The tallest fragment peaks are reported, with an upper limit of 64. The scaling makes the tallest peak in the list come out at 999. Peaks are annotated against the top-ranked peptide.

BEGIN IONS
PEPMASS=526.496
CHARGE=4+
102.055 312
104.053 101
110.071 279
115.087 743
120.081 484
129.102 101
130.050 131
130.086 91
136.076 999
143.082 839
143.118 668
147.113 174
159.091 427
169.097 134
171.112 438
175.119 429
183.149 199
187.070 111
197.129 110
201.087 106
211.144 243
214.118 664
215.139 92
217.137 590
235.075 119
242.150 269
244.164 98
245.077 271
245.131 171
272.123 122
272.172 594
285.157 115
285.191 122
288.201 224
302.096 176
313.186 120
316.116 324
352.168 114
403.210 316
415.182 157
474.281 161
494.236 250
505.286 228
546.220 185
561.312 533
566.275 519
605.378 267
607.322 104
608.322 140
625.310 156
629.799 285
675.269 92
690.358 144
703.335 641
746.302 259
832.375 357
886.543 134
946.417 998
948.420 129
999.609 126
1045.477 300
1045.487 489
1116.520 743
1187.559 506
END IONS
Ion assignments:
175.119,y1 +R
272.172,y2 +P
403.210,y3 +M
566.275,y4 +Y
703.335,y5 +H
352.168,y5++
832.375,y6 +E
946.417,y7 +N
1045.487,y8 +V
1116.520,y9 +A
1187.559,y10 +A
629.799,y11++ +A
245.131,b2 +ML
546.220,b5 +GED
675.269,b6 +E
746.302,b7 +A
217.137,a2
115.087,internal AA-CO
143.082,internal AA
143.118,internal LG-CO
171.112,internal LG
187.070,internal GE
201.087,internal EA
214.118,internal VN
242.150,internal AVA
245.077,internal ED
285.157,internal AVN
302.096,internal GED
313.186,internal AVAA
316.116,internal DEA
415.182,internal LGED
102.055,imm E
104.053,imm M
110.071,imm H
136.076,imm Y
Putative peptide: MLGEDEAVAAAVNEHYMPR 99%
Bonds covered: 15 of 18 | Protein's organism: Bacillus subtilis | Precursor neutral mass: 2101.955 Da | Order taken from the database: M1-L2, G3-D5

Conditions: The analysed material came from Bacillus subtilis subsp. subtilis str. 168. B. subtilis 168 cells crosslinked in cell with DSSO or untreated, lysed, native size-exclusion co-fractionation, trypsin digestion, C18 cleanup; label-free LC-MS/MS on Q Exactive HF with Ultimate 3000, 90 min gradient; MaxQuant peak lists. Experimental condition: strain: 168. Protease used: trypsin.